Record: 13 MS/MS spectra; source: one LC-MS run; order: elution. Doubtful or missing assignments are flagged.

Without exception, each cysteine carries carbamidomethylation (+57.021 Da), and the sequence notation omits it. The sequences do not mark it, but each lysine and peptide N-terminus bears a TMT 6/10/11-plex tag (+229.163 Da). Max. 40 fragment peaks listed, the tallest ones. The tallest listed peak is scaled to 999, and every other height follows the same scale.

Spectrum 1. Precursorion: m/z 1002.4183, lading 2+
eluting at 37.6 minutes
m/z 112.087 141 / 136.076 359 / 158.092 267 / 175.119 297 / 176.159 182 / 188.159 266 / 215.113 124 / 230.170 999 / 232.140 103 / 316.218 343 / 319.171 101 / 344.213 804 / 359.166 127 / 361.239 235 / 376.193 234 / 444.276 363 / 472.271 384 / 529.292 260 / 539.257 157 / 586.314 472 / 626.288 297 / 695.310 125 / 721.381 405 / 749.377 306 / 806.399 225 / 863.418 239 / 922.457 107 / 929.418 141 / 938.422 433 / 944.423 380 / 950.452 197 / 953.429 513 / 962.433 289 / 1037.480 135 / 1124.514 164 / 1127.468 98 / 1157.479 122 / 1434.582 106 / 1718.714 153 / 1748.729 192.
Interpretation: NQGGYGGSSSSS(ph)SYGSGR, good; alternatively NQGGYGGSSSS(ph)SSYGSGR, speculative; alternatively NQGGYGGSSSSSS(ph)YGSGR, speculative
Positional isomers that this scan does not fully resolve.
Ions assigned for the leading candidate: 175.119 y1, 232.140 y2, 319.171 y3, 376.193 y4, 539.257 y5, 626.288 y6, 344.213 b1, 472.271 b2, 529.292 b3, 586.314 b4, 749.377 b5, 806.399 b6, 863.418 b7, 950.452 b8, 1037.480 b9, 1124.514 b10, 158.092 y1-NH3, 215.113 y2-NH3, 359.166 y4-NH3, 695.310 y7-H3PO4, 1157.479 y13-H3PO4, 1434.582 y16-H3PO4, 316.218 a1, 444.276 a2, 721.381 a5, 922.457 a8, 953.429 p-H3PO4++, 112.087 immonium R-NH3, 136.076 immonium Y, 230.170 whole tag

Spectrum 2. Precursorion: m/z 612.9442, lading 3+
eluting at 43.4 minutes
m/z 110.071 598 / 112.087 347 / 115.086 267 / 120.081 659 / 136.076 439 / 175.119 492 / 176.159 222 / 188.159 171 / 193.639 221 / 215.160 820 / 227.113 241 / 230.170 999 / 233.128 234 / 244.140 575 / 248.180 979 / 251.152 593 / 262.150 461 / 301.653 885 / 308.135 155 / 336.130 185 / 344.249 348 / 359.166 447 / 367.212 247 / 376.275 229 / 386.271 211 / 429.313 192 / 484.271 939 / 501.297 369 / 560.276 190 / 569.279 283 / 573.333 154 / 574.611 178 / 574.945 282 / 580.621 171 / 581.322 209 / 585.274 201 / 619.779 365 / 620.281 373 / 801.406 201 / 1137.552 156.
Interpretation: RDPYGFGDS(ph)RDSR, tentative; alternatively RDPYGFGDSRDS(ph)R, speculative
Positional isomers that this scan does not fully resolve.
Ions assigned for the leading candidate: 175.119 y1, 262.150 y2, 386.271 b1, 193.639 b1++, 501.297 b2, 251.152 b2++, 1137.552 b8, 569.279 b8++, 244.140 y2-H2O, 359.166 y3-H2O, 301.653 y5-H3PO4++, 619.779 y11-H3PO4++, 484.271 b2-NH3, 581.322 b3-NH3, 801.406 b5-NH3, 560.276 b8-H2O++, 112.087 immonium R-NH3, 120.081 immonium F, 136.076 immonium Y, 230.170 whole tag, 620.281 y11-H3PO4++ isotope

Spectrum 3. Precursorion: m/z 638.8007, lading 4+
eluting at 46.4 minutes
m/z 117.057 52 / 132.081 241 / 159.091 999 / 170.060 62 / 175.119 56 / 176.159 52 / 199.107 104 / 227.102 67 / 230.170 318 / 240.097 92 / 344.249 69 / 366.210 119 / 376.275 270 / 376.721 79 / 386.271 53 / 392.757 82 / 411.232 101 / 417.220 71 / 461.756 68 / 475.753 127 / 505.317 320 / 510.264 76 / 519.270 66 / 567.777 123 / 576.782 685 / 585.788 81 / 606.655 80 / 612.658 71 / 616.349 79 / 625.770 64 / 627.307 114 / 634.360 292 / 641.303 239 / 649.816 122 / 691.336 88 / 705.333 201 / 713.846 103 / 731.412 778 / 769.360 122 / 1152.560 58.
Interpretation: RGHTAS(ph)ESDEQQWPEEK, good; alternatively RGHT(ph)ASESDEQQWPEEK, speculative
Positional isomers that this scan does not fully resolve.
Ions assigned for the leading candidate: 376.275 y1, 505.317 y2, 634.360 y3, 731.412 y4, 366.210 y4++, 386.271 b1, 376.721 b5++, 625.770 b9++, 616.349 y3-H2O, 411.232 b6-H3PO4++, 475.753 b7-H3PO4++, 519.270 b8-H3PO4++, 1152.560 b9-H3PO4, 576.782 b9-H3PO4++, 641.303 b10-H3PO4++, 705.333 b11-H3PO4++, 769.360 b12-H3PO4++, 199.107 int PE-CO, 227.102 int PE, 159.091 immonium W, 230.170 whole tag

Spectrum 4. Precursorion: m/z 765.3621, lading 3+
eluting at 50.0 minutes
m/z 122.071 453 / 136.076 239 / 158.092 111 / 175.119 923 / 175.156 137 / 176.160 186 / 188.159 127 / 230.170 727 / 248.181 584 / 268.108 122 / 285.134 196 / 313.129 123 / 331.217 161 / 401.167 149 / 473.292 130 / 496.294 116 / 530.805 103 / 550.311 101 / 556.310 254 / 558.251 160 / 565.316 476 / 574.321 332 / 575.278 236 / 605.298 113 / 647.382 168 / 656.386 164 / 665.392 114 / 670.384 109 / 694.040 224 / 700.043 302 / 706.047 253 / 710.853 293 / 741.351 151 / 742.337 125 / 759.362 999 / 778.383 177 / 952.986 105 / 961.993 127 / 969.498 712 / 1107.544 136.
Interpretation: TSSKES(ph)S(ph)PIPSPTSDR, fair; alternatively TS(ph)SKESS(ph)PIPSPTSDR, speculative; alternatively TSS(ph)KESS(ph)PIPSPTSDR, speculative
Positional isomers that this scan does not fully resolve.
Ions assigned for the leading candidate: 175.119 y1, 575.278 y5, 759.362 y7, 969.498 y9, 331.217 b1, 496.294 b5++, 158.092 y1-NH3, 558.251 y5-NH3, 741.351 y7-H2O, 742.337 y7-NH3, 530.805 b6-H3PO4++, 401.167 int PTSD, 230.170 whole tag

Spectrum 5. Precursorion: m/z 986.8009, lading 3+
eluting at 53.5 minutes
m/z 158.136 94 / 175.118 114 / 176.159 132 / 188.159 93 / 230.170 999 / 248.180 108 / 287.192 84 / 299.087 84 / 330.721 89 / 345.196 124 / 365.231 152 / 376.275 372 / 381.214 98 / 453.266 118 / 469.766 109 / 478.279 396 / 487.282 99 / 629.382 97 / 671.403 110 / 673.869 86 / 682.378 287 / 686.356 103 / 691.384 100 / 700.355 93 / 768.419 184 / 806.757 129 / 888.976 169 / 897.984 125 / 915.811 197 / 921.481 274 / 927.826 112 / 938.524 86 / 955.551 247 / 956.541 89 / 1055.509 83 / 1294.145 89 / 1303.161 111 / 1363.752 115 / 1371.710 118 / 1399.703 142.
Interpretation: DGLRNPETASEPLS(ph)EPES(ph)QRK, fair
Ions assigned: 376.275 y1, 330.721 y3++, 345.196 b1, 671.403 b4, 1399.703 b11, 700.355 b11++, 365.231 y4-H3PO4++, 955.551 y6-H3PO4, 478.279 y6-H3PO4++, 768.419 b5-NH3, 1371.710 a11, 230.170 whole tag

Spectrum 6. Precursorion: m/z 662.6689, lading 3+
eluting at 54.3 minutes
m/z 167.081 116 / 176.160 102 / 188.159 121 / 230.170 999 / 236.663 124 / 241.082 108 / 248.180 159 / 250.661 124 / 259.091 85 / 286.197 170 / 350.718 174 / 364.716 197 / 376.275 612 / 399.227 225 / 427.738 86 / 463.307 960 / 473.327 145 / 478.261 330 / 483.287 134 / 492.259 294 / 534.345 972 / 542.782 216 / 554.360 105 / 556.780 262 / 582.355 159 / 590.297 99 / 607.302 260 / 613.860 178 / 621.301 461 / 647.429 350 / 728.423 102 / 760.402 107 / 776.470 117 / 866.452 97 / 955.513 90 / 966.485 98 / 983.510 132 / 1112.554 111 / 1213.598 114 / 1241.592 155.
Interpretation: RNVES(ph)GEEELASK, good
Ions assigned: 376.275 y1, 463.307 y2, 534.345 y3, 647.429 y4, 776.470 y5, 250.661 b2++, 728.423 b4, 364.716 b4++, 483.287 b2-NH3, 582.355 b3-NH3, 399.227 b5-H3PO4++, 427.738 b6-H3PO4++, 983.510 b7-H3PO4, 492.259 b7-H3PO4++, 1112.554 b8-H3PO4, 556.780 b8-H3PO4++, 1241.592 b9-H3PO4, 621.301 b9-H3PO4++, 241.082 int EE-H2O, 259.091 int EE, 230.170 whole tag

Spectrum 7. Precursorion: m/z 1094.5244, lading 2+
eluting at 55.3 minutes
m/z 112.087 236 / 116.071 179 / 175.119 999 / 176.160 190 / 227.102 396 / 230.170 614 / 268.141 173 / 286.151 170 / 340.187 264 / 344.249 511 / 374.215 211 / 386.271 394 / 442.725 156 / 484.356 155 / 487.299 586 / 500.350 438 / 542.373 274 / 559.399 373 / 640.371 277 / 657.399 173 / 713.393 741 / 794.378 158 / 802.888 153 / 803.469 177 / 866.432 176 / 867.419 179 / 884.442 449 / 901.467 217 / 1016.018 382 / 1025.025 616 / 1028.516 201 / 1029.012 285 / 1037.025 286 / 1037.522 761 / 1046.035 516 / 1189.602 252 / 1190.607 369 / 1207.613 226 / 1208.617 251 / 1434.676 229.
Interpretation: RRDEDMLYS(ph)PELAQR, firm
Ions assigned: 175.119 y1, 374.215 y3, 487.299 y4, 713.393 y6, 386.271 b1, 542.373 b2, 657.399 b3, 901.467 b5, 286.151 y2-NH3, 1189.602 y10-H3PO4, 640.371 b3-NH3, 884.442 b5-NH3, 340.187 int PEL, 112.087 immonium R-NH3, 230.170 whole tag, 1190.607 y10-H3PO4 isotope

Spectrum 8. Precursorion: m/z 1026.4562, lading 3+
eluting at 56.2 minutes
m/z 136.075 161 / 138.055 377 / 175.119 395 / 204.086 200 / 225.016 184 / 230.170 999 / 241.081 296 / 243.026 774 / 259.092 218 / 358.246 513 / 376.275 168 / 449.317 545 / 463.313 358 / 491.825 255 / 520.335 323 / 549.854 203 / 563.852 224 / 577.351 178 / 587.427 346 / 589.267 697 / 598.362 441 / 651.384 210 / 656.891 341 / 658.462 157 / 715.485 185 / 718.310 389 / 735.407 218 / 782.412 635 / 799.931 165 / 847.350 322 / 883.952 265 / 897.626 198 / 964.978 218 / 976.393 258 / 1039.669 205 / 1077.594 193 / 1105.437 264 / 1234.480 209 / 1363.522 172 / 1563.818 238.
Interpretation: KAGPLGGSS(ph)YEEEEEEEEGGGGGER, good; alternatively KAGPLGGSSY(ph)EEEEEEEEGGGGGER, speculative
Positional isomers that this scan does not fully resolve.
Ions assigned for the leading candidate: 175.119 y1, 589.267 y7, 718.310 y8, 847.350 y9, 976.393 y10, 1105.437 y11, 1234.480 y12, 1363.522 y13, 587.427 b1, 658.462 b2, 715.485 b3, 358.246 b3++, 463.313 b5++, 491.825 b6++, 1039.669 b7, 520.335 b7++, 563.852 b8++, 598.362 b9-H3PO4++, 241.081 int EE-H2O, 259.092 int EE, 136.075 immonium Y, 230.170 whole tag

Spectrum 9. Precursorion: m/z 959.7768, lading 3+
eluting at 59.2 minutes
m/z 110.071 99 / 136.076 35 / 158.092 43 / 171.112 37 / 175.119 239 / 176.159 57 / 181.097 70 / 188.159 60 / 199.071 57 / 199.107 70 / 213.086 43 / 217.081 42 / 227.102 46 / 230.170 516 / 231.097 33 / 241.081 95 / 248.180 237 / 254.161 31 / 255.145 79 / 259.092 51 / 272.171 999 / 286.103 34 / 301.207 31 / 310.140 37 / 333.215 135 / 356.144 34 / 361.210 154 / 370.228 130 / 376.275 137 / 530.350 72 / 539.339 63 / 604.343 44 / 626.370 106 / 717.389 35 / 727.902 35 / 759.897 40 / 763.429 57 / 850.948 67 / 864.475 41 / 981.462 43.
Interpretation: MPTQSEEEKLS(ph)PS(ph)PTTEDPR, tentative; alternatively MPTQSEEEKLS(ph)PSPT(ph)TEDPR, speculative; alternatively MPTQSEEEKLS(ph)PSPTT(ph)EDPR, speculative
Positional isomers that this scan does not fully resolve.
Ions assigned for the leading candidate: 175.119 y1, 272.171 y2, 361.210 b1, 759.897 b9++, 158.092 y1-NH3, 254.161 y2-H2O, 255.145 y2-NH3, 981.462 y9-H3PO4, 850.948 b11-H3PO4++, 333.215 a1, 171.112 int PT-CO, 181.097 int PT-H2O, 199.071 int SE-H2O, 199.107 int PT, 213.086 int DP, 217.081 int SE, 231.097 int TE, 241.081 int EE-H2O, 259.092 int EE, 230.170 whole tag

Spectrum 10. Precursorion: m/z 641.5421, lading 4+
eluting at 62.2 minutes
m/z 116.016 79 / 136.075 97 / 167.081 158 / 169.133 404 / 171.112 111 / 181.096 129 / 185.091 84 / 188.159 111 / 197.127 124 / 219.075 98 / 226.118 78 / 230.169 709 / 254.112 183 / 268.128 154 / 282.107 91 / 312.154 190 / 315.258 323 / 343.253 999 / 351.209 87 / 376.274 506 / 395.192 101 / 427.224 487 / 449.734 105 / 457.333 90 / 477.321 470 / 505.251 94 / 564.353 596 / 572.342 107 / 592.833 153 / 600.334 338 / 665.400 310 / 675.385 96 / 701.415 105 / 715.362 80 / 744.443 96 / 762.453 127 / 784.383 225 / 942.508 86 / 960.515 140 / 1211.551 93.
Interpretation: IPCDS(ph)PQSDPVDT(ph)PTSTK, firm
Ions assigned: 376.274 y1, 477.321 y2, 564.353 y3, 665.400 y4, 762.453 y5, 343.253 b1, 600.334 b3, 715.362 b4, 744.443 y5-H2O, 960.515 y7-H3PO4, 784.383 b5-H3PO4, 1211.551 b9-H3PO4, 315.258 a1, 572.342 a3, 169.133 int PV-CO, 197.127 int PV, 226.118 int PQ, 312.154 int DPV, 230.169 whole tag

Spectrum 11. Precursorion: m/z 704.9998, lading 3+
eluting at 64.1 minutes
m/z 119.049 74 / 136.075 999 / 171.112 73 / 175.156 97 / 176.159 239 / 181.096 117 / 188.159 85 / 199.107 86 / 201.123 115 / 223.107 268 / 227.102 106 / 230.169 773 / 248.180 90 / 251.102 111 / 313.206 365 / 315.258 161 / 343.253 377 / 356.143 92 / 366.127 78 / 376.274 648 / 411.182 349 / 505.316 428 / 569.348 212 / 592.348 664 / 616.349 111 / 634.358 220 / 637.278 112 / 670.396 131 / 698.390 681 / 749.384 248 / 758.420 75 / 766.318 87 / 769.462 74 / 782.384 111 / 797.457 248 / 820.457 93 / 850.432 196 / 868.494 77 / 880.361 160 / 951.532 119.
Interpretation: T(ph)PEEGGYSYDISEK, firm
Ions assigned: 376.274 y1, 505.316 y2, 592.348 y3, 820.457 y5, 411.182 b1, 637.278 b3, 766.318 b4, 880.361 b6, 782.384 b6-H3PO4, 356.143 int PEE, 366.127 int SYD, 136.075 immonium Y, 230.169 whole tag

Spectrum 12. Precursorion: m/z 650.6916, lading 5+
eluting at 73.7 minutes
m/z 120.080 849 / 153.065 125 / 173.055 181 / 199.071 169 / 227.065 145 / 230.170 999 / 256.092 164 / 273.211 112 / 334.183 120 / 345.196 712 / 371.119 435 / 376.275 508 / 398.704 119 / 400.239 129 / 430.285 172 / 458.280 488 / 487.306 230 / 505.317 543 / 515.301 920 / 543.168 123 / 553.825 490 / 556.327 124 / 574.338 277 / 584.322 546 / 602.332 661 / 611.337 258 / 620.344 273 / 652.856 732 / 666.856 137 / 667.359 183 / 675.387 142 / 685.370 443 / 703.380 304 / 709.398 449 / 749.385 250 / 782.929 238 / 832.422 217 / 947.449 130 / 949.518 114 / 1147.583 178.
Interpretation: DLGSTEDGDGT(ph)DDFLT(ph)DKEDEK, firm
Ions assigned: 376.275 y1, 505.317 y2, 620.344 y3, 749.385 y4, 553.825 y5++, 611.337 y6++, 345.196 b1, 458.280 b2, 515.301 b3, 602.332 b4, 703.380 b5, 832.422 b6, 947.449 b7, 652.856 y7-H3PO4++, 709.398 y8-H3PO4++, 782.929 y9-H3PO4++, 584.322 b4-H2O, 685.370 b5-H2O, 430.285 a2, 487.306 a3, 574.338 a4, 675.387 a5, 173.055 int DG, 120.080 immonium F, 230.170 whole tag

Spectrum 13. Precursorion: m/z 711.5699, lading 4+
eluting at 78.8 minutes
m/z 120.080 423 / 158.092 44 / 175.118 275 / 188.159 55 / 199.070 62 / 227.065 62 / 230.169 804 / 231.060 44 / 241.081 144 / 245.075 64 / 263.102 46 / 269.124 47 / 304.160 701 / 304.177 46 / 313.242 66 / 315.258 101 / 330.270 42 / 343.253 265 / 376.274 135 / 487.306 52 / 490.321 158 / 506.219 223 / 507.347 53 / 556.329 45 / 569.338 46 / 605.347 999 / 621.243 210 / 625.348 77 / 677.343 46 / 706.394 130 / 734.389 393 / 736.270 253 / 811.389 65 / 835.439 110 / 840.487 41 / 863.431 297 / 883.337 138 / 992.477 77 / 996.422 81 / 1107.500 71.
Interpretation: LFDEEEDS(ph)SEKLFDDSDER, tentative; alternatively LFDEEEDSS(ph)EKLFDDSDER, tentative
Positional isomers that this scan does not fully resolve.
Ions assigned for the leading candidate: 175.118 y1, 304.160 y2, 506.219 y4, 621.243 y5, 736.270 y6, 883.337 y7, 996.422 y8, 677.343 y9++, 343.253 b1, 490.321 b2, 605.347 b3, 734.389 b4, 863.431 b5, 992.477 b6, 1107.500 b7, 158.092 y1-NH3, 315.258 a1, 706.394 a4, 835.439 a5, 227.065 int DE-H2O, 231.060 int DD, 245.075 int DE, 263.102 int FD, 487.306 int EK, 120.080 immonium F, 230.169 whole tag

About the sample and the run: Species: Homo sapiens. Experimental condition: strain: KKU-213; material: biliary tract cancer cells; extract: IMAC phosphopeptide enrichment. The enzyme used for digestion was trypsin. MS used: Q Exactive.